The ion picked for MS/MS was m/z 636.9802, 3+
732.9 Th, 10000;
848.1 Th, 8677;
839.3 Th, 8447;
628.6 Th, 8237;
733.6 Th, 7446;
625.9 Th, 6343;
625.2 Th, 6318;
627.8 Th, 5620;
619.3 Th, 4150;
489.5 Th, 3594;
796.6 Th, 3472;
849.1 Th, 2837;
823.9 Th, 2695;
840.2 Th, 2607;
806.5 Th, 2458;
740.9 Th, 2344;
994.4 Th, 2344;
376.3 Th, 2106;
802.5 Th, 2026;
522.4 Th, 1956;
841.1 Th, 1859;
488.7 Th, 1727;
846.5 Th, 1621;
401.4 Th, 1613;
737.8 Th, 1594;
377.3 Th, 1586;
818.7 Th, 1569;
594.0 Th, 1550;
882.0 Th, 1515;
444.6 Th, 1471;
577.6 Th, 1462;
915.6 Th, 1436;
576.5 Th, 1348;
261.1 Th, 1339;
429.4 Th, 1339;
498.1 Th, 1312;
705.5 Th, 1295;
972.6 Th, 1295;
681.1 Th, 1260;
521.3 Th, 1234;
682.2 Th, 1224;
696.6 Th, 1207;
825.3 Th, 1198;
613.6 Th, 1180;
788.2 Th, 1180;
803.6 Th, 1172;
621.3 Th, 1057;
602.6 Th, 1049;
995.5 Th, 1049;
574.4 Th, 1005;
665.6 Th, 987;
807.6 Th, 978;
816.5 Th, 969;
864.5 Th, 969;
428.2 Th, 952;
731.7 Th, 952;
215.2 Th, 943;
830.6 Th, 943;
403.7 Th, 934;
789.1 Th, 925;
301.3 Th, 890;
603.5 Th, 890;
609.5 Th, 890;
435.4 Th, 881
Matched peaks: {"261.1": "y2", "489.5": "y4", "576.5": "y5", "705.5": "y6", "806.5": "y7", "994.4": "y9", "498.1": "y9++", "740.9": "y14++", "848.1": "y16++", "215.2": "b2", "429.4": "b4", "802.5": "b8", "915.6": "b9", "972.6": "b10", "882.0": "b17++", "803.6": "b8 isotope", "807.6": "y7 isotope", "995.5": "y9 isotope"}
Peptide matches: {"TITISDNGIGMTESEVNK": 0.99}
Mods: none | Formula: C78H133N21O32S | Monoisotopic mass: 1907.9146 Da | Precursor mass error: +2.2 ppm | Explained intensity: 25% | Bonds covered: 11 of 17 | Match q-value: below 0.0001 | Neutral mass: 1907.919 Da

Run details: Species in the dataset: Bathymodiolus thermophilus and Bathymodiolus azoricus. The sample: material: gill tissue. Digested with trypsin. Fragment m/z values are accurate only to about 0.5.